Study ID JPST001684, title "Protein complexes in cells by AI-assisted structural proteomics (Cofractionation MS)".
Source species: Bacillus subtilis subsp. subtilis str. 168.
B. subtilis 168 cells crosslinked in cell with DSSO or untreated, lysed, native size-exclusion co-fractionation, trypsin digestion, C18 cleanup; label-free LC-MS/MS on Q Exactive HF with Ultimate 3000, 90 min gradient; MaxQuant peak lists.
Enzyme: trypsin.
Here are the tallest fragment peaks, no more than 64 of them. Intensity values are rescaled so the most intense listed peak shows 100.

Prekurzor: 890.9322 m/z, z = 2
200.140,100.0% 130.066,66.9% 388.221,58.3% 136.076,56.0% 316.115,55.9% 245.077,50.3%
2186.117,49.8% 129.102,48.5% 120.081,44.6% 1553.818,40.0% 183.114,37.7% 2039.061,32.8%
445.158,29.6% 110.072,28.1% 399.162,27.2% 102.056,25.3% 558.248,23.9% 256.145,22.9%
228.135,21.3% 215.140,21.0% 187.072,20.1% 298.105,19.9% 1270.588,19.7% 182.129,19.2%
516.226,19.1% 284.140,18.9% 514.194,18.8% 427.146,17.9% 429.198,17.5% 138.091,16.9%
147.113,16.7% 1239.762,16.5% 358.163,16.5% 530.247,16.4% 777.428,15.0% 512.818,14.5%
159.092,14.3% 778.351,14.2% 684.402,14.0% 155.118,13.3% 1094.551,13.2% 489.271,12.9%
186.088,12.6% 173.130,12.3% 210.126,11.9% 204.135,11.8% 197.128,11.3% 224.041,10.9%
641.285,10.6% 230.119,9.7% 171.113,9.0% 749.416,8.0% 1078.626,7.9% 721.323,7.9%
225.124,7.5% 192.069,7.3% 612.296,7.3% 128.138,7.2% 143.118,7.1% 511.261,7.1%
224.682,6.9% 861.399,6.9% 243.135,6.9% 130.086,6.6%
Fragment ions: y(1) +K 147.113, y(2) +G 204.135, y(4) +PS 388.221, y(5) +T 489.271, y(7) +FL 749.416, y(11) 1270.588, b(2) +QV 228.135, b(4) +PW 511.261, y(1)-H2O 129.102, y(1)-NH3 130.086, b(2)-H2O 210.126, a(2) 200.140, int PWDD 514.194, imm. F 120.081, imm. Y 136.076, imm. W 159.092
Best match: QVPWDDYQFLTPSGK
Probability correct: 99%
Elemental formula: C83H117N19O25 | Calculated monoisotopic mass: 1779.8468 Da | Error: +1.7 ppm | Source protein: Probable oxidoreductase YyaE (yyaE, P37519) | Protein positions: 505-519 | Measured neutral mass: 1779.850 Da